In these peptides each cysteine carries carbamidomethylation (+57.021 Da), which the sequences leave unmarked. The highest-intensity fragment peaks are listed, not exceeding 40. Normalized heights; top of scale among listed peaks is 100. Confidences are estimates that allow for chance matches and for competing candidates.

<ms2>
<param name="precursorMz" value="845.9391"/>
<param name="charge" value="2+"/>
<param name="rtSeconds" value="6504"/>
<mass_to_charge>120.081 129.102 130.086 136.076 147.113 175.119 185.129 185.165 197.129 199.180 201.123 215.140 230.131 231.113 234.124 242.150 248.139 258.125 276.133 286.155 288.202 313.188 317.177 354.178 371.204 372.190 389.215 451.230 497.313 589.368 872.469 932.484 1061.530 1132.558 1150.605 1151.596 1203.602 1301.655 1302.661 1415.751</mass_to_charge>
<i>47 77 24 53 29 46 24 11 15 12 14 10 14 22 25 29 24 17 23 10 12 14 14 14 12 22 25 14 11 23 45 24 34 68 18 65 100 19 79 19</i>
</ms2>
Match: QFIVAAENNDLSTIR [99%]
Modifications: none
Formula: C73H119N21O25
Intensity explained: 56%
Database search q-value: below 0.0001
Protein: Putative fetal globin-inducing factor (G4VK61)
Species: Schistosoma mansoni
Precursor neutral mass: 1689.864 Da
Order not shown by the fragments: Q1-F2, N8-D10, L11-T13
What each peak is: 175.119 = y1; 288.202 = y2; 589.368 = y5; 932.484 = y8; 1061.530 = y9; 1132.558 = y10; 1203.602 = y11; 1302.661 = y12; 1415.751 = y13; 276.133 = b2; 389.215 = b3; 258.125 = b2-H2O; 371.204 = b3-H2O; 372.190 = b3-NH3; 248.139 = a2; 197.129 = int. TI-H2O; 201.123 = int. LS; 215.140 = int. TI; 242.150 = int. VAA; 120.081 = immonium F

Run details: The origin of the sample is Schistosoma mansoni. Digestion: trypsin.